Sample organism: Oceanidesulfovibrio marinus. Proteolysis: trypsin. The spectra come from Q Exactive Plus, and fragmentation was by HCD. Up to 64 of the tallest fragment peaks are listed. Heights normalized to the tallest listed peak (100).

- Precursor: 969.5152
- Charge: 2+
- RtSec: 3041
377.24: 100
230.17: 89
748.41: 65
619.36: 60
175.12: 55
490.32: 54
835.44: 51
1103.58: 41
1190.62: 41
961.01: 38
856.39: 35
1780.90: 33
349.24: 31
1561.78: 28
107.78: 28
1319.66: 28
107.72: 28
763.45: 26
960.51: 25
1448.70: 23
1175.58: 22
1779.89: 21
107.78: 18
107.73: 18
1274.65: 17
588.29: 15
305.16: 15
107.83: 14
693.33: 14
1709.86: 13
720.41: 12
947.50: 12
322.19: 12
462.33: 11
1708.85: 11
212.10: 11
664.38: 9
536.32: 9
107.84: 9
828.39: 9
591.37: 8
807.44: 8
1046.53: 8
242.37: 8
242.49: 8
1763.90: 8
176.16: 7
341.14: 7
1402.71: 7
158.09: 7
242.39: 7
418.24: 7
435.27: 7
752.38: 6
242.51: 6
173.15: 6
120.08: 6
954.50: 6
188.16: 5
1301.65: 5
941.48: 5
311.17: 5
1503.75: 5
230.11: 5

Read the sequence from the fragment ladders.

Precursor m/z 969.5152 at 2+ works out to 1937.016 Da neutral mass.

y series from the C-terminal end, starting value H2O + H+ (19.018):
y1 175.12: +156.10 = R
y2 322.19: +147.07 = F
y3 435.27: +113.08 = L/I
y4 536.32: +101.05 = T
y5 664.38: +128.06 = Q
y6 763.45: +99.07 = V
y? 1103.58: +340.13 = a gap of unknown composition
y? 1190.62: +87.04 = S
y? 1319.66: +129.04 = E
y? 1448.70: +129.04 = E
y? 1561.78: +113.08 = L/I
From the last y ion to the whole peptide (MH+): 376.24 = F with the terminal +229.16

The b ladder begins at 1.007 (a proton) and is read from the N-terminus:
b1 377.24: +376.23 = F with the terminal +229.16
b2 490.32: +113.08 = L/I
b3 619.36: +129.04 = E
b4 748.41: +129.05 = E
b5 835.44: +87.03 = S
b7 1046.53: +211.09 = a gap that could be N + P
b8 1175.58: +129.05 = E
b9 1274.65: +99.07 = V
b10 1402.71: +128.06 = Q
b11 1503.75: +101.04 = T
b13 1763.90: +260.15 = a gap that could be F + L/I
Beyond the last b ion, up to the whole peptide (MH+, less water): 156.11 = R

The steps fix [TMT6plex]-FLEES(211.09 Da)EVQTLFR, where a mass stands for residues that they leave open. L stands for leucine or isoleucine, which have the same mass.

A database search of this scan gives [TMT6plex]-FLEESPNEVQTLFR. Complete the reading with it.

The gap of 211.09 is PN, calculated 211.096.
Its calculated mass is 1937.010 Da, and the precursor gives 1937.016.

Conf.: high
Ions assigned:
120.08  Imm-F
158.09  y1-17
175.12  y1
212.10  PN internal
230.11  QT internal
230.17  tag ion
305.16  y2-17
322.19  y2
341.14  PNE internal
349.24  a1
377.24  b1
418.24  y3-17
435.27  y3
462.33  a2
490.32  b2
536.32  y4
591.37  a3
619.36  b3
664.38  y5
720.41  a4
748.41  b4
763.45  y6
807.44  a5
835.44  b5
960.51  p-18^2
961.01  p-17^2
1046.53  b7
1103.58  y9
1175.58  b8
1190.62  y10
1274.65  b9
1301.65  y11-18
1319.66  y11
1402.71  b10
1448.70  y12
1503.75  b11
1561.78  y13
1763.90  b13